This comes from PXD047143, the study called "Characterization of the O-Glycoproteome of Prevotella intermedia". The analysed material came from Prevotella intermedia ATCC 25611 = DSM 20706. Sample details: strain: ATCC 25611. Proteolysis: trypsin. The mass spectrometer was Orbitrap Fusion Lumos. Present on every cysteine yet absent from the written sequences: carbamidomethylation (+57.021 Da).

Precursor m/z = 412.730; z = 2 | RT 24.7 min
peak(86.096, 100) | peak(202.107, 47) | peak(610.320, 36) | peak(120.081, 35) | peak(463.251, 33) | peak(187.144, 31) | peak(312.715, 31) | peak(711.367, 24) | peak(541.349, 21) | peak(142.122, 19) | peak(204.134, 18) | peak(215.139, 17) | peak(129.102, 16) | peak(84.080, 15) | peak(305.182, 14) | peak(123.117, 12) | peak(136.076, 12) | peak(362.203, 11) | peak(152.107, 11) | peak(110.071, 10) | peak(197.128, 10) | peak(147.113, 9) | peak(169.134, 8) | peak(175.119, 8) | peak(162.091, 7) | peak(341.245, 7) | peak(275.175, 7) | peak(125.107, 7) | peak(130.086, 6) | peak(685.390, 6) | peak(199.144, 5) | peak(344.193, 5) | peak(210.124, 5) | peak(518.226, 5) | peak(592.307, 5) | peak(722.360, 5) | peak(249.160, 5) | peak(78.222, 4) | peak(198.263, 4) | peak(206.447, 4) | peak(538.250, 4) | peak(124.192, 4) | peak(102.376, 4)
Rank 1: LTFTGTGK
Chance of being right: 99%
Chemical formula: C37H61N9O12
Calculated monoisotopic mass: 823.4440 Da
Bonds covered: 7 of 7
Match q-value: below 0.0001
Neutral mass: 823.445 Da
Order taken from the database: none
What each peak is:
84.08,imm(K-NH3)
86.10,imm(L/I)
120.08,imm(F)
129.10,y1-H2O
130.09,y1-NH3
147.11,y1
187.14,a2
197.13,b2-H2O
204.13,y2
215.14,b2
305.18,y3
344.19,b3-H2O
362.20,b3
463.25,b4
592.31,y6-H2O
610.32,y6
711.37,y7